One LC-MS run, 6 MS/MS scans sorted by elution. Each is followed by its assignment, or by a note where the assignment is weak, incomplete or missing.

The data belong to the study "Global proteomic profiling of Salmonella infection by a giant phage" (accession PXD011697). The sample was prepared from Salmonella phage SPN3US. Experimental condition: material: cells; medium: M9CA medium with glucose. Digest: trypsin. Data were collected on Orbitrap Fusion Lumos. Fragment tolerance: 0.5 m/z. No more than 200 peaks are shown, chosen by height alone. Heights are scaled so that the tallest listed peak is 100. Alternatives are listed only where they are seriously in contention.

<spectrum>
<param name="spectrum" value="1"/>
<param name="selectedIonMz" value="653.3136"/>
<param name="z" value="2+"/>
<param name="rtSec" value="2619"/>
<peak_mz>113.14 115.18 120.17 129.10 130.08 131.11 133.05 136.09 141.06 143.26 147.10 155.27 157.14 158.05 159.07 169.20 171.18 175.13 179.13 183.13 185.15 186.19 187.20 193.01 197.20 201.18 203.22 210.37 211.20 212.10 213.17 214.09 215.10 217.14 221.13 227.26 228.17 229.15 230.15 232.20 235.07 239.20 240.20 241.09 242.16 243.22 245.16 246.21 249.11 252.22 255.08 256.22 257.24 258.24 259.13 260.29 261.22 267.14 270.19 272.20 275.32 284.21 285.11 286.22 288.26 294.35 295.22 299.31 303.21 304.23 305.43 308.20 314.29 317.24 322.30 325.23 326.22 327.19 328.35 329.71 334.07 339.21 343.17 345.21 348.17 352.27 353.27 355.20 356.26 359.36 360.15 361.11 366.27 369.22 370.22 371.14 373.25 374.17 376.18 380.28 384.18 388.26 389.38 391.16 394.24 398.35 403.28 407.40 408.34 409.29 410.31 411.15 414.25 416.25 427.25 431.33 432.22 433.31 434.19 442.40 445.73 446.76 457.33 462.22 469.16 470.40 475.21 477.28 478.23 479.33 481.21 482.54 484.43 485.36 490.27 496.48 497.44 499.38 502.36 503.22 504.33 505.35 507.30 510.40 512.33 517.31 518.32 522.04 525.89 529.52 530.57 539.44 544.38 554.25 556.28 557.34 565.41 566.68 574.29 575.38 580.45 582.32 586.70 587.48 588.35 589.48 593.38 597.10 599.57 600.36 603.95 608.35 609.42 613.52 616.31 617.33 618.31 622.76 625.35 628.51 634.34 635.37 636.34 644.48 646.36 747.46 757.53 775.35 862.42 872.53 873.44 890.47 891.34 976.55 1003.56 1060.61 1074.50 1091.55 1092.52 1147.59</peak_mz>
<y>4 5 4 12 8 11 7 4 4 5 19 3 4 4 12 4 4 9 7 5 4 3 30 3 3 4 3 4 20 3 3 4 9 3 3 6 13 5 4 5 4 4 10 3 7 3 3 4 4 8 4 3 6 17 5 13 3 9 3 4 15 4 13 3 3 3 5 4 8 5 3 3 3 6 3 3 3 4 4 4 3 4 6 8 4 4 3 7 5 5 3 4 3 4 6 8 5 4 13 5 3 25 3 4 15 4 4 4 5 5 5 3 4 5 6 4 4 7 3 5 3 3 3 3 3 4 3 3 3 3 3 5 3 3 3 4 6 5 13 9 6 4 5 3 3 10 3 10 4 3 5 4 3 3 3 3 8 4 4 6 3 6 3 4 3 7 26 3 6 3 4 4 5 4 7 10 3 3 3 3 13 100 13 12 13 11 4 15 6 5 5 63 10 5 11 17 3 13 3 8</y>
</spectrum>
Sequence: ASSGLN(deam)EEEIQK
Estimated probability: 99%
Competing matches: none in contention
Neutral mass: 1304.613 Da
Labelled peaks:
129.10  y1-H2O
131.11  a2
141.06  b2-H2O
147.10  y1
159.07  b2
228.17  b3-H2O
246.21  b3
258.24  y2-NH3
275.32  y2
285.11  b4-H2O
303.21  b4
388.26  y3 or a5
416.25  b5
502.36  y8²⁺
517.31  y4
518.32  y4+i
565.41  y10-H2O²⁺
644.48  parent-H2O²⁺
646.36  y5
775.35  y6
890.47  y7
891.34  y7+i
1003.56  y8
1060.61  y9
1147.59  y10

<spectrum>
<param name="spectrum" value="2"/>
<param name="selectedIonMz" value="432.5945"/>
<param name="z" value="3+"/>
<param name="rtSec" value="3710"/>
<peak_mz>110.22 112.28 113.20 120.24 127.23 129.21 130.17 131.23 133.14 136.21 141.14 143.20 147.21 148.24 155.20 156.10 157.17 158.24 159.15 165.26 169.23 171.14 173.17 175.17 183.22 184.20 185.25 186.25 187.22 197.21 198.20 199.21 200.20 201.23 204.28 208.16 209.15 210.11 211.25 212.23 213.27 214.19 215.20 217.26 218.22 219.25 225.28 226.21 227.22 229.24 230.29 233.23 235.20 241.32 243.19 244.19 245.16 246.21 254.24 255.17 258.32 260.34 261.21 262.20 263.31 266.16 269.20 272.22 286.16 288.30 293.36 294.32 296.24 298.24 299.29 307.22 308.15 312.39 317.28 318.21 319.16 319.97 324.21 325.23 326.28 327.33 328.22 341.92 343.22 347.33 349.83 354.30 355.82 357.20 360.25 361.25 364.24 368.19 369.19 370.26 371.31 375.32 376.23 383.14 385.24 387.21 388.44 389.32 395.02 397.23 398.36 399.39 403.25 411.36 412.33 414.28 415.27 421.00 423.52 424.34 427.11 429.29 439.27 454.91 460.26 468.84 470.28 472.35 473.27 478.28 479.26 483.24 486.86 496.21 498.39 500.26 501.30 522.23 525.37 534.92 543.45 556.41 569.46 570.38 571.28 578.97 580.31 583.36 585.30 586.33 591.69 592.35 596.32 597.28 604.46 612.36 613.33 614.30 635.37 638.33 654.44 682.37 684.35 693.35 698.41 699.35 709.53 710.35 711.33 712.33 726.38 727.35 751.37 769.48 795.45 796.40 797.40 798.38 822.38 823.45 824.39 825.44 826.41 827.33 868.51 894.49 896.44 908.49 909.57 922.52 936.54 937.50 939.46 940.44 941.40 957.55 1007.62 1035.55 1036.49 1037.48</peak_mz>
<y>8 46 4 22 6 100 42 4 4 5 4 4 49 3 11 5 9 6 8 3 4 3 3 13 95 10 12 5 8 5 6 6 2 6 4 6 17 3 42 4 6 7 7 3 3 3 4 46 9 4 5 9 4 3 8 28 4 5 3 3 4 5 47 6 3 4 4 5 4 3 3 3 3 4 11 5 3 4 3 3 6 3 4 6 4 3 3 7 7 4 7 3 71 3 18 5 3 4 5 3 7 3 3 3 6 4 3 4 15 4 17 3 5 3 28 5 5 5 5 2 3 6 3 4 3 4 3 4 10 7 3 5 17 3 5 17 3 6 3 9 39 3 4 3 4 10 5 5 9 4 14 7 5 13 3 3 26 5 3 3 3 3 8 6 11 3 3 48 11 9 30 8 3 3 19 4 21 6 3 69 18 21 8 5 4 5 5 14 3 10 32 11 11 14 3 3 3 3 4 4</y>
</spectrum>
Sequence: (+26)-LALDRDIIVNK
Estimated probability: 75%
Competing matches: none in contention
Neutral mass: 1294.762 Da
Labelled peaks:
112.28  a1
129.21  y1-H2O
147.21  y1
183.22  a2
211.25  b2
244.19  y2-NH3
261.21  y2
324.21  b3
355.82  b6²⁺
360.25  y3
361.25  y3+i
412.33  b7²⁺
439.27  b4
473.27  y4
486.86  y8²⁺
543.45  y9²⁺
578.97  y10²⁺
710.35  b6
711.33  b6+i
823.45  b7
824.39  b7+i
936.54  b8
937.50  b8+i

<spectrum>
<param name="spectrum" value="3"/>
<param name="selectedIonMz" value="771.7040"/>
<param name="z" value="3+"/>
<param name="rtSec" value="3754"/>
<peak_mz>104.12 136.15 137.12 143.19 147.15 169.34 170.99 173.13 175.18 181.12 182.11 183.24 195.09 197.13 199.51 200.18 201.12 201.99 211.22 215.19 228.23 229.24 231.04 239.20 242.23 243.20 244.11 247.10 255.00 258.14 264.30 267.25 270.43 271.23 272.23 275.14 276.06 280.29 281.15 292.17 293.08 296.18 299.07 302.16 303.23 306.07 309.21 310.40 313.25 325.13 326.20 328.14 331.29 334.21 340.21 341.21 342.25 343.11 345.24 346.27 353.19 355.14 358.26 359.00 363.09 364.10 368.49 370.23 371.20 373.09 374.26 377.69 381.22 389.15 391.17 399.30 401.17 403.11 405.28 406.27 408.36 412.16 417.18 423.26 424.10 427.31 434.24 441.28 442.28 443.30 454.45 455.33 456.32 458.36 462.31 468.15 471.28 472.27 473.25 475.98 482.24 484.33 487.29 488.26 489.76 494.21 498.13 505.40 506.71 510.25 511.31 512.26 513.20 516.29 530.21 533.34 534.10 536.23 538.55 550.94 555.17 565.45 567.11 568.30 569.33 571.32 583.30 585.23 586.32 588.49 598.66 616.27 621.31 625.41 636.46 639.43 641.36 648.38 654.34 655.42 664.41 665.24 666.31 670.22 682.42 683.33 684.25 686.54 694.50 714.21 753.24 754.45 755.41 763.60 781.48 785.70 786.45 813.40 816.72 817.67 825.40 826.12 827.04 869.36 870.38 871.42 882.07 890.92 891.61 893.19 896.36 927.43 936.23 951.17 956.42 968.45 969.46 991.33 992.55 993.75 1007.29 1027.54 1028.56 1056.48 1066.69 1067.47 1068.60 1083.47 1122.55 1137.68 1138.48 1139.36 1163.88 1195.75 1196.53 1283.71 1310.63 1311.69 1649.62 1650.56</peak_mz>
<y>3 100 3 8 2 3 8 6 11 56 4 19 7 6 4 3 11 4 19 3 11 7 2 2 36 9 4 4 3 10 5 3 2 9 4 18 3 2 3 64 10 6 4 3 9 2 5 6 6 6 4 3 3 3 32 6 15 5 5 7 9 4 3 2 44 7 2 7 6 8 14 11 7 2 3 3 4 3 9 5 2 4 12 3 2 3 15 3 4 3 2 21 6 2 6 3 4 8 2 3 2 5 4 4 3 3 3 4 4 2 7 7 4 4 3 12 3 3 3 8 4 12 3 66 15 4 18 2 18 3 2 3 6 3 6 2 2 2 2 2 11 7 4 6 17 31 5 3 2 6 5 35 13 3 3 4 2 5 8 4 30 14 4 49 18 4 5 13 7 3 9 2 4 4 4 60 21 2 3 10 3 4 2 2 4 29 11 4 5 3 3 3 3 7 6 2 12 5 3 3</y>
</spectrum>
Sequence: YQAAVMPLEDGAVVDAN(deam)GHAQR
Estimated probability: 95%
Competing matches: none in contention
Protein match: Uncharacterized protein (SPN3US_0022, G5DEB5) | Protein's organism: Salmonella phage | Neutral mass: 2312.090 Da
Labelled peaks:
104.12  imm(M)
136.15  imm(Y)
175.18  y1
275.14  b2-NH3
292.17  b2
303.23  y2
342.25  y6²⁺
363.09  b3
364.10  b3+i
374.26  y3
377.69  y7²⁺
417.18  b4-NH3
434.24  b4
511.31  y4
516.29  b5-NH3
533.34  b5
568.30  y5
569.33  y5+i
664.41  b6 or b13-H2O²⁺
683.33  y6
684.25  y6+i
754.45  y7
755.41  y7+i
825.40  y16²⁺
869.36  y8
870.38  y8+i
890.92  y17²⁺
968.45  y9
969.46  y9+i
1067.47  y10
1068.60  y10+i
1138.48  y11
1310.63  y13
1311.69  y13+i

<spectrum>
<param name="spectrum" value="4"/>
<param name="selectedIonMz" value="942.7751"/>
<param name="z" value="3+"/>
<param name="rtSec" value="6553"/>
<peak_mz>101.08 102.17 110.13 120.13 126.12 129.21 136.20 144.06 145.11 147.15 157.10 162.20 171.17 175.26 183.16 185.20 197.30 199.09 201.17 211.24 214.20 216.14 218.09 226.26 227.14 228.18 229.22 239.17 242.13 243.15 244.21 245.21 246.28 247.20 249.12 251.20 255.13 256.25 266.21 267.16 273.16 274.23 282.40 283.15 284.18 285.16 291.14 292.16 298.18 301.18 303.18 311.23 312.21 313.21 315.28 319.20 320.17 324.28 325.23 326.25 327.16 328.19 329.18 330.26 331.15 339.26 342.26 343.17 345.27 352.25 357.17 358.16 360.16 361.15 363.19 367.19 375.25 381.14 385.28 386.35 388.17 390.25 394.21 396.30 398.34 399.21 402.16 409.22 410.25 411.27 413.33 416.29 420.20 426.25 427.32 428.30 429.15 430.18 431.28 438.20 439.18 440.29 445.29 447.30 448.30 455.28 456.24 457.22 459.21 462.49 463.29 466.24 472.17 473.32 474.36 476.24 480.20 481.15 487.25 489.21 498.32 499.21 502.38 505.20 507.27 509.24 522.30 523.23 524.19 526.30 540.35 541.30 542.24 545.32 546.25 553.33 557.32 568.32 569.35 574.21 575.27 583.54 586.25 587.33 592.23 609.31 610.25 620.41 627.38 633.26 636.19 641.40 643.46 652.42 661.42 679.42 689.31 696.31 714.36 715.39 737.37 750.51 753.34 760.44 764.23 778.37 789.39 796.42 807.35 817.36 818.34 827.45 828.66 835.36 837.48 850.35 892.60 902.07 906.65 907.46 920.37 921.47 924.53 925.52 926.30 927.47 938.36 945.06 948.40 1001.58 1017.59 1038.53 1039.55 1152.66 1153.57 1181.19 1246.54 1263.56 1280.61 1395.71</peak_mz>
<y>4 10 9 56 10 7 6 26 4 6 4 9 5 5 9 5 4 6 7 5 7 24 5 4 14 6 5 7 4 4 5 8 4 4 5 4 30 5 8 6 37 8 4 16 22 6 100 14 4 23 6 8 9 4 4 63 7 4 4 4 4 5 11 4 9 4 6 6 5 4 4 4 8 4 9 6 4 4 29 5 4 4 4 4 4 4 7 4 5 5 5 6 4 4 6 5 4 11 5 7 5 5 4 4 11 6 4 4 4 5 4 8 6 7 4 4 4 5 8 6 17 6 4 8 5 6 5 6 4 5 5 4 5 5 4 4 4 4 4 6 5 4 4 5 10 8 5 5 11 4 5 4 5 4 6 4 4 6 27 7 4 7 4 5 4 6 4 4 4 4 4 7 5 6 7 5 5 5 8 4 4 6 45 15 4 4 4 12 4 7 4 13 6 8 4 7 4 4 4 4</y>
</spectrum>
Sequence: (ac)-EFFGSSQLSQFMDQNNPLSEITHK
Estimated probability: 80%
Competing matches: none in contention
Neutral mass: 2825.303 Da
Labelled peaks:
110.13  imm(H)
120.13  imm(F)
144.06  a1
147.15  y1
266.21  y2-H2O
284.18  y2
291.14  a2
301.18  b2-H2O
319.20  b2
385.28  y3
386.35  y3+i
438.20  a3
466.24  b3
498.32  y4
499.21  y4+i
523.23  b4
592.23  b5-H2O
627.38  y5
714.36  y6
715.39  y6+i
827.45  y7
924.53  y8
925.52  y8+i
938.36  b8
945.06  y16²⁺
1038.53  y9
1039.55  y9+i
1152.66  y10
1395.71  y12

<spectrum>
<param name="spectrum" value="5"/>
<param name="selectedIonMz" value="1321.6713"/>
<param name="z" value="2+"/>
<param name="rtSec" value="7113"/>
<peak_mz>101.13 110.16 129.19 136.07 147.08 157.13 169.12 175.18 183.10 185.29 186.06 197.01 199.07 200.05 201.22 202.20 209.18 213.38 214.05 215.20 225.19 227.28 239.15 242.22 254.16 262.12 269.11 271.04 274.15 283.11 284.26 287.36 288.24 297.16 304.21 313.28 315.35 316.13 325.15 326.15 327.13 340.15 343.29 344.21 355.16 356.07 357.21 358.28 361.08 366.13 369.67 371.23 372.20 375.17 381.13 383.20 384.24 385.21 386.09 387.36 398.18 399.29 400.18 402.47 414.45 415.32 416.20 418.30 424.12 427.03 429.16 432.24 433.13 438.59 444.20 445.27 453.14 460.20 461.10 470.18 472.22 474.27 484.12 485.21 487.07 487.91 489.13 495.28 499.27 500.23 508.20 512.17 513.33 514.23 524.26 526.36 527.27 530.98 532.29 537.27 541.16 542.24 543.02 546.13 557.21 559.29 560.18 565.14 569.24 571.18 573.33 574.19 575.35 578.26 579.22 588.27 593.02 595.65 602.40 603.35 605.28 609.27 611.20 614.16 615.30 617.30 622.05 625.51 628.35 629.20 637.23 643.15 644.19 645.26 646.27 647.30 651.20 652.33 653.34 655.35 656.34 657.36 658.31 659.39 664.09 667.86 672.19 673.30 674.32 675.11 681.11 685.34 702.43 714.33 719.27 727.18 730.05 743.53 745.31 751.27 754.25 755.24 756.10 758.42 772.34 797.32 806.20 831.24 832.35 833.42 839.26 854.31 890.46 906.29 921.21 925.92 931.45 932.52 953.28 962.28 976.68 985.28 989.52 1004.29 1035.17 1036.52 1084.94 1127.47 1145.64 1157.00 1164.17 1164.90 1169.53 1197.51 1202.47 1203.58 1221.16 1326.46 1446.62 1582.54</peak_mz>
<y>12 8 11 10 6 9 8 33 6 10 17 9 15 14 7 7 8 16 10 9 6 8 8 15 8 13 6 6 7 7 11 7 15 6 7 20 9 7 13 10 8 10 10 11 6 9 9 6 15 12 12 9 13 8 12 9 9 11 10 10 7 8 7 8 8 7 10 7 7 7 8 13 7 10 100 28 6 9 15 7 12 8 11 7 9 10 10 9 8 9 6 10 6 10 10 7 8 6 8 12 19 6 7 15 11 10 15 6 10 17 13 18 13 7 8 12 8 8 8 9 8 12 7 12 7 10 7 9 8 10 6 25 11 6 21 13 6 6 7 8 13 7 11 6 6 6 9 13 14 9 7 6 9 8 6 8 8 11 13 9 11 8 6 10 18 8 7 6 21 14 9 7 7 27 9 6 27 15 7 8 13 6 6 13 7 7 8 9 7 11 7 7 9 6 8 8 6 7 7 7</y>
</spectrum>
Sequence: IAQFNVVSEAHN(deam)EGTIVSVSDGVIR
Estimated probability: 60%
Competing matches: IAQFN(deam)VVSEAHNEGTIVSVSDGVIR (10%); IAQFNVVSEAHNEGTIVSVSDGVIR selected as M+1 (5%)
Neutral mass: 2641.328 Da
Labelled peaks (first sequence):
175.18  y1
288.24  y2
432.24  a4
444.20  y4
445.27  y4+i
460.20  b4
557.21  b5-NH3
559.29  y5
574.19  b5
628.35  y6-H2O
629.20  y6-NH3
646.27  y6
655.35  b6-H2O
656.34  b6-NH3 or b12²⁺
673.30  b6
745.31  y7
754.25  b7-H2O
772.34  b7
832.35  y8
833.42  y8+i
931.45  y9
932.52  y9+i
1145.64  y11
1446.62  y14

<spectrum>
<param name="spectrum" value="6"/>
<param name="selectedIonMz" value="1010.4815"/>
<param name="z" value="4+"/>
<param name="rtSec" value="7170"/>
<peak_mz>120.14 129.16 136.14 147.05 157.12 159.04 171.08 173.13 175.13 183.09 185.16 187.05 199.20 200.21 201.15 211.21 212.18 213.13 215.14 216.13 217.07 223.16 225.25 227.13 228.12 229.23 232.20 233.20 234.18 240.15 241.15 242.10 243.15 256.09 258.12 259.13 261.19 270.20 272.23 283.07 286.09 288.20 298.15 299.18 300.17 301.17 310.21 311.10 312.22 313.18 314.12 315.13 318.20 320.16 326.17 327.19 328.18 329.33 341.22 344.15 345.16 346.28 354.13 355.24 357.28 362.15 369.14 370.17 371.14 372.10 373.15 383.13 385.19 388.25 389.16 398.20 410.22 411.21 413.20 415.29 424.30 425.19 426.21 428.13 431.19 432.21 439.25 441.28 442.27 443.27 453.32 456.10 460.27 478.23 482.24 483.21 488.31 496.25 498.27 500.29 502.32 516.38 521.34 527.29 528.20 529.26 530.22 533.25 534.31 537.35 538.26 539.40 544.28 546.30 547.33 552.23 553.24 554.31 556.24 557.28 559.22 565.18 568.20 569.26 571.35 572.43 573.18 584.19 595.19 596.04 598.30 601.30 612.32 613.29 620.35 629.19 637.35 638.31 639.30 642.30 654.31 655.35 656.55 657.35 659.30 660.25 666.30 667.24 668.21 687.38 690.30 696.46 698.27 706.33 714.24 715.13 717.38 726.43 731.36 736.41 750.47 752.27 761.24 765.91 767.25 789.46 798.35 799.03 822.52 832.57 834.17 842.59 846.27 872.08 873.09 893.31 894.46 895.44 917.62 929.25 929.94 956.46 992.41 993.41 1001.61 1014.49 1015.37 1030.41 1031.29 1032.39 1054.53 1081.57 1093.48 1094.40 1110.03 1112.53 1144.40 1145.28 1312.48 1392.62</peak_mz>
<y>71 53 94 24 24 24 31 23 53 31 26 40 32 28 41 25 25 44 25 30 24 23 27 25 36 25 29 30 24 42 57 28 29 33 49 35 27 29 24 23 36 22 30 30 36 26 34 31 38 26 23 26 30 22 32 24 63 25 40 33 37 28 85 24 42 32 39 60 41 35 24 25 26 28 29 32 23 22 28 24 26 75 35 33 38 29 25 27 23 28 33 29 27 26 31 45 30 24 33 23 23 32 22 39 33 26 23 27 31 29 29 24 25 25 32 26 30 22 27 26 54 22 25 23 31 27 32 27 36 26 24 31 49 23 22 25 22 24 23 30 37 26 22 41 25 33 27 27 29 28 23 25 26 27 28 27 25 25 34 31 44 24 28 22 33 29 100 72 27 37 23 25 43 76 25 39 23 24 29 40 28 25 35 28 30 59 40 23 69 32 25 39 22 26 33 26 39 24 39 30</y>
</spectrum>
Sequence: APMMQTADGQIEESYSISAGLDFPSVGPQHAYLNSIGR selected as M+1
Estimated probability: 60%
Competing matches: APMMQTADGQ(deam)IEESYSISAGLDFPSVGPQHAYLNSIGR (15%)
Neutral mass: 4037.897 Da (M+1 peak)
Labelled peaks (first sequence):
120.14  imm(F)
136.14  imm(Y)
175.13  y1
232.20  y2
300.17  b3
345.16  y3
431.19  b4
546.30  y5
559.22  b5
659.30  y6
660.25  b6
731.36  b7
767.25  y22³⁺
822.52  y7
846.27  b8
893.31  y8
894.46  y8+i
1014.49  y19²⁺
1030.41  y9
1031.29  b10
1032.39  b10+i
1093.48  y21²⁺
1144.40  b11
1145.28  b11+i
1312.48  y12